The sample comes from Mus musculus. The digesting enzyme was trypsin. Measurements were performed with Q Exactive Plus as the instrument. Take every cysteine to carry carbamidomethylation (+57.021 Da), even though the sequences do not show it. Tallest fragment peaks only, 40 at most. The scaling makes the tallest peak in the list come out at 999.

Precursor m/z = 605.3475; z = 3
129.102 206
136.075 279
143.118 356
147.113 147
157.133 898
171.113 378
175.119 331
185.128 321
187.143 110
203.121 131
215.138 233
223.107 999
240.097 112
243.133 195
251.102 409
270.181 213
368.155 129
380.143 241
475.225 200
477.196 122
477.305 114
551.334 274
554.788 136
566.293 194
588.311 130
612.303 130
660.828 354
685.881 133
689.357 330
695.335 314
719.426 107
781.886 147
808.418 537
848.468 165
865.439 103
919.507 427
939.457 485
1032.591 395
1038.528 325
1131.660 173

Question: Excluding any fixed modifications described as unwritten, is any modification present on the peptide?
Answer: Negative.

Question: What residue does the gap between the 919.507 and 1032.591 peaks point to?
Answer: Gap of 113.084 observed, consistent with residue mass 113.084 for leucine or isoleucine (L/I).

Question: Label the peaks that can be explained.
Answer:
y1 147.11
y4 477.31
y6 719.43
y7 848.47
y8 919.51
y9 1032.59
y10 1131.66
b2 185.13
y1-H2O 129.10
y12-NH3++ 685.88
a2 157.13

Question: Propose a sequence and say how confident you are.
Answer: AILEQQVLAEELTTKK [confident, 99%]

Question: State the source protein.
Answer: Microtubule-actin cross-linking factor 1, isoforms 1/2/3/4 (Macf1, Q9QXZ0), residues 1463 to 1478.

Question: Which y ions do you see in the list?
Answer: y1, y4, y6, y7, y8, y9 and y10.

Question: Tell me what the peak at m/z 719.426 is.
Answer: The signal at m/z 719.426 corresponds to y6, namely the last 6 residues (ELTTKK), charge 1+.